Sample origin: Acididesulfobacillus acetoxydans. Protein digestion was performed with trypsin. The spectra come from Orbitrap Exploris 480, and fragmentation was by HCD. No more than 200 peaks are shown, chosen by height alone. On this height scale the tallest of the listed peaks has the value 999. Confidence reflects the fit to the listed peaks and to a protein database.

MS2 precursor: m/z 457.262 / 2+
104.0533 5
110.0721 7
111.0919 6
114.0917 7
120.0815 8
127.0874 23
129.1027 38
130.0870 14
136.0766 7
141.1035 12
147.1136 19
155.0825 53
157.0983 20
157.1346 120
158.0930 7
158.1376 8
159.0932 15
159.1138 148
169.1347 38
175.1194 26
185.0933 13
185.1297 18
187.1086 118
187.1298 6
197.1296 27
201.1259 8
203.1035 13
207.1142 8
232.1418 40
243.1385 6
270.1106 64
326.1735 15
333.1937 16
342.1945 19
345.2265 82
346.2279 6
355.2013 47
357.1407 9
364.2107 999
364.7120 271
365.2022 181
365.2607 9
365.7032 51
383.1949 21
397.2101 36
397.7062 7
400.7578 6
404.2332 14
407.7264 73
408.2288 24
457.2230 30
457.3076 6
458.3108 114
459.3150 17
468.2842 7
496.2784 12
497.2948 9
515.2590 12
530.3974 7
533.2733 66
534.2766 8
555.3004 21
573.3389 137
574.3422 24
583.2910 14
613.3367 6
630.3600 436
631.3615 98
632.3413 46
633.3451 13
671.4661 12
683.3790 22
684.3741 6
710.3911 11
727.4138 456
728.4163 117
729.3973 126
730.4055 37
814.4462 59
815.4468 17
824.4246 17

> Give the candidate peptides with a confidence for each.
1. VSPGDILGR: 99%

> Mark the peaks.
internal PG-CO at 127.0874, internal PG at 155.0825, internal SP-CO at 157.0983, y1-NH3 at 158.0930, a2 at 159.1138, y1 at 175.1194, internal SP at 185.0933, b2 at 187.1086, y2 at 232.1418, internal PGD at 270.1106, y3 at 345.2265, y3 isotope at 346.2279, y7-H2O²⁺ at 355.2013, internal SPGD at 357.1407, y7²⁺ at 364.2107, y7²⁺ isotope at 364.7120, internal PGDI at 383.1949, y8²⁺ at 407.7264, y8²⁺ isotope at 408.2288, internal PGDIL at 496.2784, y5 at 573.3389, y5 isotope at 574.3422, y6-NH3 at 613.3367, y6 at 630.3600, y6 isotope at 631.3615, y7-NH3 at 710.3911, y7 at 727.4138, y7 isotope at 728.4163, y8 at 814.4462, y8 isotope at 815.4468

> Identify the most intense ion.
That peak, m/z 364.2107, is y7²⁺: the last 7 residues (PGDILGR), charge 2+.